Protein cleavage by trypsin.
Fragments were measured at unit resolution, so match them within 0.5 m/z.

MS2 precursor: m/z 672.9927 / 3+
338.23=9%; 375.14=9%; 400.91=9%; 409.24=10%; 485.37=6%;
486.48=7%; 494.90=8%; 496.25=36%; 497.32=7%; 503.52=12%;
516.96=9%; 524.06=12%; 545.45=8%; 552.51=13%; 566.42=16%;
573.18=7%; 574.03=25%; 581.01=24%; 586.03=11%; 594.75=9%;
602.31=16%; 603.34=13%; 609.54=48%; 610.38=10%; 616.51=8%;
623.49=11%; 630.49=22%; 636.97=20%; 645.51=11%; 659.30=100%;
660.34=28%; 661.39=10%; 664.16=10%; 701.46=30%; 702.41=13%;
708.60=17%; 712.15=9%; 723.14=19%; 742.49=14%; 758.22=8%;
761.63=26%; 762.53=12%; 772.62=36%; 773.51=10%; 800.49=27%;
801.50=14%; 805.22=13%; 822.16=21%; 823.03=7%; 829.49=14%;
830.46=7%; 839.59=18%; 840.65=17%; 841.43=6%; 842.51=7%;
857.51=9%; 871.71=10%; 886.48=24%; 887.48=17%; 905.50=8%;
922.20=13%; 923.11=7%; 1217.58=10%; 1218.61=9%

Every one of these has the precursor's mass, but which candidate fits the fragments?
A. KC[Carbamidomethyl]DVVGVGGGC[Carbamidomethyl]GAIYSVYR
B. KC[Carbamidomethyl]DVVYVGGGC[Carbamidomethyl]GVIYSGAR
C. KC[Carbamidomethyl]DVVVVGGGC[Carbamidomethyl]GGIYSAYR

Choice C (KC[Carbamidomethyl]DVVVVGGGC[Carbamidomethyl]GGIYSAYR). Totals of matched b and y ions: 18 for A, 8 for B and 28 for C.

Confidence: confident, 99%
Annotation: 338.23 y2+; 409.24 y3+; 496.25 y4+; 659.30 y5+; 772.62 y6+; 829.49 y7+; 886.48 y8+; 524.06 y9++; 552.51 y10++; 581.01 y11++; 1217.58 y12+; 609.54 y12++; 708.60 y14++; 758.22 y15++; 602.31 b5+; 701.46 b6+; 800.49 b7+; 400.91 b7++; 857.51 b8+; 486.48 b10++; 566.42 b11++; 594.75 b12++; 623.49 b13++; 761.63 b15++; 805.22 b16++; 922.20 b18++; 485.37 b4-H2O+; 586.03 b12-H2O++; 497.32 y4+ 13C; 660.34 y5+ 13C; 702.41 b6+ 13C; 773.51 y6+ 13C; 801.50 b7+ 13C; 830.46 y7+ 13C; 887.48 y8+ 13C; 1218.61 y12+ 13C